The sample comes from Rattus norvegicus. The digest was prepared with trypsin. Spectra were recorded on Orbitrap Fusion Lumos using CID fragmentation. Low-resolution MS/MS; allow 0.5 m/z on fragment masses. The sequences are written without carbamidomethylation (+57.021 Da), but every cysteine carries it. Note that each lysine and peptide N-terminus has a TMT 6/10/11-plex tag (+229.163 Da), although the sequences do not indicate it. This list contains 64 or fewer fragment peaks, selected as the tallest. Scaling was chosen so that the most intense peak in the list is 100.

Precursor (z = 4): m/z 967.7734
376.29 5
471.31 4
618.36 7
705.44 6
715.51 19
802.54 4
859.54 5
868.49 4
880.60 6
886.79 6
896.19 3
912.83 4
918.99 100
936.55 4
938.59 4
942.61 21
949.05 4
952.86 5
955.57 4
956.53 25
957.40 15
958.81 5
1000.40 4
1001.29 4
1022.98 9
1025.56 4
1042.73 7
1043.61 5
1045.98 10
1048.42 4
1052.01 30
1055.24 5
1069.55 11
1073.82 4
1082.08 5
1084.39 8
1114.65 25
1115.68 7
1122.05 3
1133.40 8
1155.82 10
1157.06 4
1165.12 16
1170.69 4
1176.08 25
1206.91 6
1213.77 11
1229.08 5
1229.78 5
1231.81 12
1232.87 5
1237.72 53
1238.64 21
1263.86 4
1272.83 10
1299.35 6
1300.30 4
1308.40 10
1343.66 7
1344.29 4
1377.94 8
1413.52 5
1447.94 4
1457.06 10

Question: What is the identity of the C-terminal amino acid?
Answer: Lysine, K.

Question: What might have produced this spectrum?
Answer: IGAFSYGSGLAASFFSFRVSKDASPGSPLEK
Assignment confidence: near certain, 99%

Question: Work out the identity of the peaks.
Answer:
mz,ion
918.99,b22(3+)
1052.01,b27(3+)
956.53,y7
1114.65,y9
1176.08,y30(3+)
942.61,b23(3+)
715.51,y4
1165.12,b30(3+)
957.40,y7 M+1
1069.55,b9
1308.40,y20(2+)
1272.83,y19(2+)
1457.06,b24(2+)
1155.82,y17(2+)
1022.98,b26(3+)
1133.40,y28(3+) or b20-NH3(2+)
1084.39,y27(3+) or b28(3+)
1377.94,b22(2+)
1115.68,y9 M+1
1343.66,y21(2+)
705.44,b5
376.29,y1
1082.08,y16(2+)
1413.52,b23(2+)
859.54,y6
471.31,b3
802.54,y5
938.59,y7-H2O
868.49,b6
1025.56,y8-H2O